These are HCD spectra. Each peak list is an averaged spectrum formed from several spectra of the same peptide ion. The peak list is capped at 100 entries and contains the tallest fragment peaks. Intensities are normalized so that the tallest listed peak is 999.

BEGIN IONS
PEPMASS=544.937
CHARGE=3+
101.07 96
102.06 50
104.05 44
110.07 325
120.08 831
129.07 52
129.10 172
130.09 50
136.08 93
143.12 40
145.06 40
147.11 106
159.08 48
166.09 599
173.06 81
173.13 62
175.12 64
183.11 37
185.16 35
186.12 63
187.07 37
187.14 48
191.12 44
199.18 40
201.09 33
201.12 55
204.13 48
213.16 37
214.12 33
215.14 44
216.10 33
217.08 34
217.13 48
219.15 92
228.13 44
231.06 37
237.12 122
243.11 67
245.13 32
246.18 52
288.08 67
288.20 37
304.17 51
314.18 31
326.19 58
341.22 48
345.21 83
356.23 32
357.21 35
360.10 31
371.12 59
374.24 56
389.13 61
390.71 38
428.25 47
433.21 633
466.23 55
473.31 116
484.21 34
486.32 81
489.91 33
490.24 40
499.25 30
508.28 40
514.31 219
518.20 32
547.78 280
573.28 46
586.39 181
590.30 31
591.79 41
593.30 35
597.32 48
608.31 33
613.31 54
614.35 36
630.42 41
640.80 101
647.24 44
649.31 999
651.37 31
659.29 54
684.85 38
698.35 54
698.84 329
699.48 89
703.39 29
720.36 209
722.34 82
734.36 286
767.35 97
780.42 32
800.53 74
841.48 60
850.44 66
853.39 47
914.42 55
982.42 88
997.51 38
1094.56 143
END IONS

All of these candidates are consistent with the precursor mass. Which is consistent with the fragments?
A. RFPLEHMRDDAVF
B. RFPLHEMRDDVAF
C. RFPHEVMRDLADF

Candidate B. Matched b and y ions: 12 for A, 15 for B and 4 for C.

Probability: 99%
Fragment ions:
| m/z | ion |
|---|---|
| 102.06 | imm(E) |
| 104.05 | imm(M) |
| 110.07 | imm(H) |
| 120.08 | imm(F) |
| 166.09 | y1 |
| 217.13 | internal-FP-CO |
| 231.06 | internal-DD |
| 237.12 | y2 |
| 245.13 | internal-FP |
| 304.17 | b2 |
| 326.19 | b5++ |
| 390.71 | b6++ |
| 433.21 | y4-H2O |
| 486.32 | a4 |
| 514.31 | b4 |
| 518.20 | internal-MRDD |
| 591.79 | b9++ |
| 640.80 | b10-NH3++ |
| 649.31 | b10++ |
| 651.37 | b5 |
| 698.84 | b11++ |
| 722.34 | y6 |
| 734.36 | b12++ |
| 780.42 | b6 |
| 853.39 | y7 |
| 982.42 | y8 |